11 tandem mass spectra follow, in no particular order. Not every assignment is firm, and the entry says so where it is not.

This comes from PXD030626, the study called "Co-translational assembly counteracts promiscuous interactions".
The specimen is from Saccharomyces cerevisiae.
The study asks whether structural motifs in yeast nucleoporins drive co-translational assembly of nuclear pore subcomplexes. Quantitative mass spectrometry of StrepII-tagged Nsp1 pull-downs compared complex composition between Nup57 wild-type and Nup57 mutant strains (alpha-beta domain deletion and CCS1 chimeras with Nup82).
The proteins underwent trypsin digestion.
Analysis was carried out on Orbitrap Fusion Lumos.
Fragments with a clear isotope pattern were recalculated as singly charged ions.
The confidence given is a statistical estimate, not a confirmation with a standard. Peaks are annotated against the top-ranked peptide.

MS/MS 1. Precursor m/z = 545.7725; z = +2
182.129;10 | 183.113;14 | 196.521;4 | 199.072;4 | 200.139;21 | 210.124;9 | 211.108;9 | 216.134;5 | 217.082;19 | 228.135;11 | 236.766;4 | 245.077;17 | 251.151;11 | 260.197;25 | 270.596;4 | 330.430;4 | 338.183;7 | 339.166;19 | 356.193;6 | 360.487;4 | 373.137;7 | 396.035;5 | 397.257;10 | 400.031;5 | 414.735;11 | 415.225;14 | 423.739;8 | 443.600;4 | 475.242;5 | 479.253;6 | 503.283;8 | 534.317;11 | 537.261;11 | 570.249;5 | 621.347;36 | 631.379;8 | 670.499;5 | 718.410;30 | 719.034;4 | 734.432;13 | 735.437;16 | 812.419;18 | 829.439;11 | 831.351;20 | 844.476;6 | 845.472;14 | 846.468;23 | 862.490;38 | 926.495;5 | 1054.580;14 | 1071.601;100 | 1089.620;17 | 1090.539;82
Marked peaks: 260.20 y2; 503.28 y4; 631.38 y5; 718.41 y6; 846.47 y7; 423.74 y7^2; 245.08 b2; 373.14 b3; 831.35 b7; 829.44 y7-NH3; 414.74 y7-H2O^2; 415.23 y7-NH3^2; 479.25 y8-H2O^2; 570.25 b5-H2O; 217.08 a2; 537.26 p-NH3^2; 1090.54 p
Rank 1: DEQSKNELK
Certainty: 0.99
Theoretical neutral mass: 1089.5302 Da
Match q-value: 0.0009
Precursor neutral mass: 1089.530 Da

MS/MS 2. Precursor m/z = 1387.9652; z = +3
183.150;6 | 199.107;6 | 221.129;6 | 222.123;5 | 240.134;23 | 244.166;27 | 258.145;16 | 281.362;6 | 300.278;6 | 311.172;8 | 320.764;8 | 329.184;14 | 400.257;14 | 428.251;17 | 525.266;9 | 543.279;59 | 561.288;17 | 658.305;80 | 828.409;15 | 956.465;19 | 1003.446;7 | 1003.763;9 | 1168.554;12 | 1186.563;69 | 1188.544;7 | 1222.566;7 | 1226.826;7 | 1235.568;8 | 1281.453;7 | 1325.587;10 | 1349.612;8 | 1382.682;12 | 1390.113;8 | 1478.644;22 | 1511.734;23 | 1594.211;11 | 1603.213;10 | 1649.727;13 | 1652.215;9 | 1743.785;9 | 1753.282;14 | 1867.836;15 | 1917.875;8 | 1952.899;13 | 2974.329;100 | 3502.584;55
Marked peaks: 244.17 y2; 1867.84 y33^2; 1952.90 y35^2; 258.15 b2; 329.18 b3; 428.25 b4; 543.28 b5; 658.31 b6; 828.41 b8; 956.47 b9; 1186.56 b11; 1382.68 b13; 1511.73 b14; 1743.79 y31-H2O^2; 240.13 b2-H2O; 311.17 b3-H2O; 525.27 b5-H2O; 1168.55 b11-H2O; 400.26 a4
Rank 1: KEAVDN[+0.9840]GLQTEPVETCNFSVQTFEGDENYLAEQCKPK
Certainty: 0.85
Precursor neutral mass: 4160.874 Da

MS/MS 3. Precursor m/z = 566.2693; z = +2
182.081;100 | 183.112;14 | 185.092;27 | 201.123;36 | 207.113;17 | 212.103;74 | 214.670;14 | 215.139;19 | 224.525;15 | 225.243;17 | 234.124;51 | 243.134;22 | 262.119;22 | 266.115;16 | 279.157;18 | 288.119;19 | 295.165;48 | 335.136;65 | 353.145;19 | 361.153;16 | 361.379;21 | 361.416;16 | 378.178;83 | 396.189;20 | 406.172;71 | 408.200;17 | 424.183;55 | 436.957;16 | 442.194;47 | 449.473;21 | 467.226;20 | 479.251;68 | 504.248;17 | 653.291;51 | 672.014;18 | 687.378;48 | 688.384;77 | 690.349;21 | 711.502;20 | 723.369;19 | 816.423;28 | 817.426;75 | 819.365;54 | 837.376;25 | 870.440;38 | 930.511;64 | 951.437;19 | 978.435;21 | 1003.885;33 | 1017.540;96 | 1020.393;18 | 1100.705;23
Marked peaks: 182.08 y1; 295.17 y2; 479.25 y4; 690.35 y6; 442.19 b5; 653.29 b7; 837.38 b9; 266.12 b3-H2O; 353.15 b4-H2O; 424.18 b5-H2O; 819.37 b9-H2O; 396.19 internal PNPS; 467.23 internal PSAPN
Rank 1: EGPSAPNPSLY
Certainty: 0.80
Precursor neutral mass: 1130.524 Da

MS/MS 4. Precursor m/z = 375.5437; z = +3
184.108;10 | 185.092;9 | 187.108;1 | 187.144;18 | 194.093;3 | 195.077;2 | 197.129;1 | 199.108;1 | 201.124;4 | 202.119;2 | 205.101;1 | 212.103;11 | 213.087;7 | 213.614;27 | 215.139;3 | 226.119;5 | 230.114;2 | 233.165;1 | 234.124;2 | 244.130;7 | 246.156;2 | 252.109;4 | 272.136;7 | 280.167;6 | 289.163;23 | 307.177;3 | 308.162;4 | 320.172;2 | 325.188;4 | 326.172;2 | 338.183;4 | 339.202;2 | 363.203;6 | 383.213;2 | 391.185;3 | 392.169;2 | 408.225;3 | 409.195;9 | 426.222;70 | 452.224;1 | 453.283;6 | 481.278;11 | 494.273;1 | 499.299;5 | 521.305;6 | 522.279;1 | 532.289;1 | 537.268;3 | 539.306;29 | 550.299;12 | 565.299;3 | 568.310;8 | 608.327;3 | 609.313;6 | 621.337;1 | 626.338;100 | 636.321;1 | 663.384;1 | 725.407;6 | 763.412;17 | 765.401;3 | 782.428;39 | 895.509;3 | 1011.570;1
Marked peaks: 289.16 y2; 426.22 y3; 213.61 y3^2; 539.31 y4; 626.34 y5; 725.41 y6; 363.20 y6^2; 782.43 y7; 895.51 y8; 230.11 b2; 272.14 y2-NH3; 409.20 y3-NH3; 205.10 y3-NH3^2; 522.28 y4-NH3; 608.33 y5-H2O; 609.31 y5-NH3; 765.40 y7-NH3; 212.10 b2-H2O; 213.09 b2-NH3; 325.19 b3-H2O; 326.17 b3-NH3; 481.28 b5-H2O; 568.31 b6-H2O; 202.12 a2; 187.11 internal VS; 187.14 internal TL-CO; 197.13 internal TL-H2O; 201.12 internal SI; 215.14 internal TL; 226.12 internal GVS-H2O; 244.13 internal GVS; 252.11 internal HN; 320.17 internal SIH-H2O; 338.18 internal SIH; 452.22 internal SIHN
Rank 1: QTLGVSIHNR
Certainty: 0.99
Theoretical neutral mass: 1123.6098 Da
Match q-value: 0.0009
Precursor neutral mass: 1123.609 Da

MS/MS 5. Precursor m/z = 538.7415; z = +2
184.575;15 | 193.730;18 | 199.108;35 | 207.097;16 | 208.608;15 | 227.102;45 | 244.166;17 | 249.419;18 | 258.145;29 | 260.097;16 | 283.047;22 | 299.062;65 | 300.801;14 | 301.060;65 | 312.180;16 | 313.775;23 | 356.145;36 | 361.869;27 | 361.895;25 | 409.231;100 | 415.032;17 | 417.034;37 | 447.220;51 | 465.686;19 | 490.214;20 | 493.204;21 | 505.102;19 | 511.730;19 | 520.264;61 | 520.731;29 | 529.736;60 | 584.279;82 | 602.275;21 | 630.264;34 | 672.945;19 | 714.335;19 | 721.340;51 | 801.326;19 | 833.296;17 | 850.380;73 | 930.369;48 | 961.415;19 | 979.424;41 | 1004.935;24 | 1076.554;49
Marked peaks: 447.22 y4; 584.28 y5; 721.34 y6; 850.38 y7; 979.42 y8; 490.21 y8^2; 227.10 b2; 356.15 b3; 493.20 b4; 630.26 b5; 801.33 b7; 930.37 b8; 465.69 b8^2; 258.15 y2-H2O; 961.42 y8-H2O; 199.11 a2; 529.74 p-H2O^2
Rank 1: PEEHHGNEK
Certainty: 0.99
Theoretical neutral mass: 1075.4683 Da
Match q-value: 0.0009
Precursor neutral mass: 1075.468 Da

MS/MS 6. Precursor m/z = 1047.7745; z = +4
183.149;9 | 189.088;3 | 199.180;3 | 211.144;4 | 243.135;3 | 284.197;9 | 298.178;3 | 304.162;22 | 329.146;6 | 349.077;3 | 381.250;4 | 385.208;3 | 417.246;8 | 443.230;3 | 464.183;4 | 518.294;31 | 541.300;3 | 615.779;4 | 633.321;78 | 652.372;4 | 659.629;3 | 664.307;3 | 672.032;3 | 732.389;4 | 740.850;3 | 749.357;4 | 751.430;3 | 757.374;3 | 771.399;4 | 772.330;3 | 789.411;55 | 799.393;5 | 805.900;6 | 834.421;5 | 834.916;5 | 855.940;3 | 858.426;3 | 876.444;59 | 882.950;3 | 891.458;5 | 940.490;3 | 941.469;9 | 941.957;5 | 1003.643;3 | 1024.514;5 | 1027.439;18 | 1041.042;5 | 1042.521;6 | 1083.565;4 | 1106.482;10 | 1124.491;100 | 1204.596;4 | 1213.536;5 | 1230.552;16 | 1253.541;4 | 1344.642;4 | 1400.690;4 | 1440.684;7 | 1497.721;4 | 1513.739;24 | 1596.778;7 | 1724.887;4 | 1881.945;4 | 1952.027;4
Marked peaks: 304.16 y2; 417.25 y3; 518.29 y4; 633.32 y5; 732.39 y6; 789.41 y7; 876.44 y8; 1027.44 y9; 1124.49 y10; 1253.54 y11; 1204.60 y23^2; 284.20 b3; 381.25 b4; 1513.74 b14; 757.37 b14^2; 805.90 b15^2; 771.40 y7-H2O; 858.43 y8-H2O; 1106.48 y10-H2O; 183.15 internal LP-CO; 189.09 internal TS; 211.14 internal LP; 243.14 internal LE; 298.18 internal PIS; 385.21 internal VAVD
Rank 1: AVLPISEETDKDTNPIGVAVDVVTSGTILEPC[+47.9847]SGVDTIER
Certainty: 0.40
Precursor neutral mass: 4187.069 Da

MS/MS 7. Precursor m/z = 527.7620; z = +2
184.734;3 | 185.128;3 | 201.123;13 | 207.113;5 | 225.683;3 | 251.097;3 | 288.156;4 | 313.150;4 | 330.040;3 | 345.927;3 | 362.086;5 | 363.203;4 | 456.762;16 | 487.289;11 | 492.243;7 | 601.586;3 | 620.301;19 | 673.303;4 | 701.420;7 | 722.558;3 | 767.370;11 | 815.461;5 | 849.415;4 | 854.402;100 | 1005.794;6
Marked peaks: 363.20 y3; 492.24 y4; 620.30 y5; 767.37 y6; 854.40 y7; 201.12 b2; 288.16 b3
Rank 1: TVSFQESTR
Certainty: 0.99
Theoretical neutral mass: 1053.5091 Da
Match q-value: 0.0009
Precursor neutral mass: 1053.509 Da

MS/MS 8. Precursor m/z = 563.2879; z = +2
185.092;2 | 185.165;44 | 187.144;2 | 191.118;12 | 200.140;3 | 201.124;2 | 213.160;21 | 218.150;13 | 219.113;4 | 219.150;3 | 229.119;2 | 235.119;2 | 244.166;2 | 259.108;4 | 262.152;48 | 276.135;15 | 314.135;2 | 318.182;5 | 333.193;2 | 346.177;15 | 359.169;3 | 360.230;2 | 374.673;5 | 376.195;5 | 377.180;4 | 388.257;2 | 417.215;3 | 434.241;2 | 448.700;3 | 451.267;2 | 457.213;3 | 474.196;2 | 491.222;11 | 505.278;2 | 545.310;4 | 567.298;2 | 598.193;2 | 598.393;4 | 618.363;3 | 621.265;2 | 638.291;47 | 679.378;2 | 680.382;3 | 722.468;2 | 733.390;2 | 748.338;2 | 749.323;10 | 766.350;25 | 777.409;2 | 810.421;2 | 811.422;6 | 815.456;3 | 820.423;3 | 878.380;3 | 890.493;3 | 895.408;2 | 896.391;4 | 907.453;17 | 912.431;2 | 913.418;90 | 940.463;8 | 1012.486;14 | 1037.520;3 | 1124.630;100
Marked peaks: 262.15 y2; 377.18 y3; 491.22 y4; 638.29 y5; 766.35 y6; 913.42 y7; 457.21 y7^2; 1012.49 y8; 213.16 b2; 360.23 b3; 359.17 y3-H2O; 474.20 y4-NH3; 621.27 y5-NH3; 748.34 y6-H2O; 749.32 y6-NH3; 374.67 y6-H2O^2; 895.41 y7-H2O; 896.39 y7-NH3; 448.70 y7-NH3^2; 185.17 a2; 276.14 internal FQ
Rank 1: IVFQFNN(deam)SR
Certainty: 0.85
Not ruled out: IVFQFN(deam)NSR, 0.10
Same sequence; the site is what is uncertain.
Theoretical neutral mass: 1124.5615 Da
Precursor neutral mass: 1124.561 Da

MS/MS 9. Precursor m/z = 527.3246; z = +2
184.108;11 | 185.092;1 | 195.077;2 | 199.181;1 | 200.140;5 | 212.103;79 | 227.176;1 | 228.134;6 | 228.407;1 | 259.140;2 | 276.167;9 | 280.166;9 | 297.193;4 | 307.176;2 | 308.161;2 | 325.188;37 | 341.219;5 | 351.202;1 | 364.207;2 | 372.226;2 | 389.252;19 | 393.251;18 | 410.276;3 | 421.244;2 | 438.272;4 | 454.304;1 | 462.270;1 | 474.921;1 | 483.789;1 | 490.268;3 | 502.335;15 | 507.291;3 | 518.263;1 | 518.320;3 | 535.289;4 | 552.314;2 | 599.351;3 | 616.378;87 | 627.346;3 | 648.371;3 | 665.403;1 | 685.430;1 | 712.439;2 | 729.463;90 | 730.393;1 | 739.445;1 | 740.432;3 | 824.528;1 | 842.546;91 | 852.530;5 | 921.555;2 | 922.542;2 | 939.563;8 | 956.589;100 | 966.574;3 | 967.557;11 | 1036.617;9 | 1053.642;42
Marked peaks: 276.17 y2; 389.25 y3; 502.34 y4; 616.38 y5; 729.46 y6; 842.55 y7; 956.59 y8; 212.10 b2; 325.19 b3; 438.27 b4; 552.31 b5; 665.40 b6; 259.14 y2-NH3; 372.23 y3-NH3; 599.35 y5-NH3; 712.44 y6-NH3; 824.53 y7-H2O; 939.56 y8-NH3; 195.08 b2-NH3; 307.18 b3-H2O; 308.16 b3-NH3; 421.24 b4-NH3; 535.29 b5-NH3; 648.37 b6-NH3; 184.11 a2; 297.19 a3; 410.28 a4; 518.32 p-H2O^2; 1053.64 p; 199.18 internal LL-CO; 200.14 internal NL-CO; 227.18 internal LL; 228.13 internal NL; 341.22 internal NLL; 454.30 internal LLNL
Rank 1: PNLLNLLTR
Certainty: 0.99
Theoretical neutral mass: 1052.6342 Da
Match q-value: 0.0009
Precursor neutral mass: 1052.635 Da

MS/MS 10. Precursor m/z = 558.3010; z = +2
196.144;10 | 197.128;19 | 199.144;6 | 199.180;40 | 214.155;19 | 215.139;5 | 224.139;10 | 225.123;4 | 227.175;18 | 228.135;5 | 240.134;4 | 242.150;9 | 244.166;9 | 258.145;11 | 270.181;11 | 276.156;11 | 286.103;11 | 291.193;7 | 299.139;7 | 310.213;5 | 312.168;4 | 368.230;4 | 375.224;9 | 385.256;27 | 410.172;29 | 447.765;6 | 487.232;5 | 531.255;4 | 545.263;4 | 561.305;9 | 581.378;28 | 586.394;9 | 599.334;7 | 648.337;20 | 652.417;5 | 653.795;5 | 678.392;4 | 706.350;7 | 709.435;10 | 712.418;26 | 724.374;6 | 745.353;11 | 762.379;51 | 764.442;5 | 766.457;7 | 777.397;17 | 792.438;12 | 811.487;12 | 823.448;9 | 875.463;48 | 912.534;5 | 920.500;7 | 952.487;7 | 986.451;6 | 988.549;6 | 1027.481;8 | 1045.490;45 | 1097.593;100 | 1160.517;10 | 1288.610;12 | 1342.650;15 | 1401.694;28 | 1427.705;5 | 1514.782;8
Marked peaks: 599.33 y5; 712.42 y6; 811.49 y7; 912.53 y8; 447.77 y8-H2O^2; 286.10 b3-H2O; 706.35 b7-H2O
Rank 1: DSTVLAHMLK picked at isotope +1
Certainty: 0.90
Theoretical neutral mass: 1113.5852 Da
Precursor neutral mass: 1114.587 Da (M+1 peak)

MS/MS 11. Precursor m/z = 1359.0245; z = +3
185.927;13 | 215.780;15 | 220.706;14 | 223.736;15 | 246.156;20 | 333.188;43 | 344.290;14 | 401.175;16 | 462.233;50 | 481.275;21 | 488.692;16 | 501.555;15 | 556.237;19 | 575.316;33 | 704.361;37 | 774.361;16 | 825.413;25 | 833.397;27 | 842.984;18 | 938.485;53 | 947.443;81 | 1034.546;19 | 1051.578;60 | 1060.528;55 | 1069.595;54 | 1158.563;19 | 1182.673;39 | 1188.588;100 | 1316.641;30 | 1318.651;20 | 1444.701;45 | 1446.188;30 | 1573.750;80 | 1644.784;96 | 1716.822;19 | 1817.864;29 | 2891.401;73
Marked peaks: 246.16 y2; 333.19 y3; 462.23 y4; 575.32 y5; 704.36 y6; 833.40 y7; 947.44 y8; 1060.53 y9; 1188.59 y10; 1316.64 y11; 1444.70 y12; 1573.75 y13; 1644.78 y14; 2891.40 y28; 1446.19 y28^2; 1069.60 b10; 1182.67 b11; 938.49 b9-H2O; 1051.58 b10-H2O; 401.18 internal QSNA
Rank 1: LEQSNALLSLLPSSSGSASISTLTAAEQQQLNEEIESAR picked at isotope +2
Certainty: 0.90
Theoretical neutral mass: 4072.0448 Da
Precursor neutral mass: 4074.052 Da (M+2 peak)